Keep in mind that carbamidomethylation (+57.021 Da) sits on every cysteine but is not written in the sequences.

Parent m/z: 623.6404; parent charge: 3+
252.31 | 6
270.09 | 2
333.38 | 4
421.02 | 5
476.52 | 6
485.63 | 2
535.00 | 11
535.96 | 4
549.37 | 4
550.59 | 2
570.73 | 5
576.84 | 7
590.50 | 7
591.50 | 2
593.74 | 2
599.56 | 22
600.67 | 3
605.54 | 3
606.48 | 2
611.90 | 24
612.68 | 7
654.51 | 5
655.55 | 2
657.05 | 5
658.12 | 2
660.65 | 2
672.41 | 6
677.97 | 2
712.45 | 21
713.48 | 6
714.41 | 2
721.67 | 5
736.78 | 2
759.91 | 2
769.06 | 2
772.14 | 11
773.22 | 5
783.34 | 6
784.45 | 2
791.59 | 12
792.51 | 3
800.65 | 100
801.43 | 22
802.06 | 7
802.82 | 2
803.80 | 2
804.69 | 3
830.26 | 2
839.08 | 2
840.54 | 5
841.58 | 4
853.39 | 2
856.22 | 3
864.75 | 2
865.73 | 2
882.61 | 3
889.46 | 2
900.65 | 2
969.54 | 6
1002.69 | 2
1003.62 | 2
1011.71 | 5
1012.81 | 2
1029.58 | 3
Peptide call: (+27.99)-LKGTEDEVEKYSESVK (confidence 85%) or something else (confidence 15%)
Mods: formylation on the N-terminus; Calculated mass: 1867.9051 Da; Precursor error: -3.1 ppm; Bonds covered: 10 of 15; Species: Homo sapiens; Precursor neutral mass: 1867.899 Da
Interpreted peaks:
252.31 | 6 [b2-H2O]
270.09 | 2 [?]
333.38 | 4 [y3]
421.02 | 5 [?]
476.52 | 6 [?]
485.63 | 2 [?]
535.00 | 11 [y9 2+]
535.96 | 4 [?]
549.37 | 4 [y5]
550.59 | 2 [?]
570.73 | 5 [?]
576.84 | 7 [?]
590.50 | 7 [?]
591.50 | 2 [?]
593.74 | 2 [?]
599.56 | 22 [y10 2+]
600.67 | 3 [?]
605.54 | 3 [?]
606.48 | 2 [?]
611.90 | 24 [?]
612.68 | 7 [?]
654.51 | 5 [?]
655.55 | 2 [?]
657.05 | 5 [y11 2+]
658.12 | 2 [?]
660.65 | 2 [?]
672.41 | 6 [b6]
677.97 | 2 [?]
712.45 | 21 [y6]
713.48 | 6 [y6 isotope]
714.41 | 2 [?]
721.67 | 5 [?]
736.78 | 2 [?]
759.91 | 2 [?]
769.06 | 2 [b13 2+]
772.14 | 11 [y13 2+]
773.22 | 5 [?]
783.34 | 6 [?]
784.45 | 2 [?]
791.59 | 12 [y14-H2O 2+]
792.51 | 3 [?]
800.65 | 100 [y14 2+]
801.43 | 22 [?]
802.06 | 7 [?]
802.82 | 2 [?]
803.80 | 2 [?]
804.69 | 3 [?]
830.26 | 2 [?]
839.08 | 2 [?]
840.54 | 5 [y7]
841.58 | 4 [y7 isotope]
853.39 | 2 [?]
856.22 | 3 [?]
864.75 | 2 [?]
865.73 | 2 [?]
882.61 | 3 [?]
889.46 | 2 [?]
900.65 | 2 [b8]
969.54 | 6 [y8]
1002.69 | 2 [?]
1003.62 | 2 [?]
1011.71 | 5 [?]
1012.81 | 2 [?]
1029.58 | 3 [b9]

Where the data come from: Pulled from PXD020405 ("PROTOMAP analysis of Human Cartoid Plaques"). The sample analysed here came from Homo sapiens. Sample details: material: carotid atherosclerotic plaque tissue; clinical group: carotid atherosclerosis; method: SDS-PAGE in-gel tryptic digest, label-free LC-MS/MS; fraction: gel band 14. Enzymatic digestion was performed using trypsin. Peptides were fragmented with CID. Fragments were measured at unit resolution, so match them within 0.5 m/z.